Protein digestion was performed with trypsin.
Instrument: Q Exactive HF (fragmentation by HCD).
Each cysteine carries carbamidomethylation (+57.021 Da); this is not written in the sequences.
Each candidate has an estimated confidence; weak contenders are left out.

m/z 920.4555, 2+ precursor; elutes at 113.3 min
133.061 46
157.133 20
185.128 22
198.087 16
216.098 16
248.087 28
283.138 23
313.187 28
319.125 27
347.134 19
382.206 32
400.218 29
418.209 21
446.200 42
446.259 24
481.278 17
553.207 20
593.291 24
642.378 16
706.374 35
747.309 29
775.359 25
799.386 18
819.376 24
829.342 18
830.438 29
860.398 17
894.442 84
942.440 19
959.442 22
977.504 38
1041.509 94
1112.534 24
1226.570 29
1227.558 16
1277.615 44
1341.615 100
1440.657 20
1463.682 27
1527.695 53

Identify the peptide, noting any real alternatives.
ALQSVDNAFGMLM(ox)EGLK
Confidence in the match: 99%

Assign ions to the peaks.
157.133: a2, 185.128: b2, 198.087: internal QS-H2O, 216.098: internal QS, 313.187: b3, 382.206: b4-H2O, 400.218: b4, 446.259: y4, 481.278: b5-H2O, 593.291: y5, 642.378: y6-CH4SO, 706.374: y6, 799.386: b8, 819.376: y15-H2O 2+, 830.438: y8-CH4SO, 894.442: y8, 977.504: y9-CH4SO, 1041.509: y9, 1112.534: y10, 1226.570: y11, 1277.615: y12-CH4SO, 1341.615: y12, 1527.695: y14

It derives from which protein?
Ectonucleotide pyrophosphatase/phosphodiesterase family member 3 (Enpp3, Q6DYE8, Mus musculus), residues 341 to 357.

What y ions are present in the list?
y4, y5, y6, y8, y9, y10, y11, y12 and y14.

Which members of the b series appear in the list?
b2, b3, b4 and b8.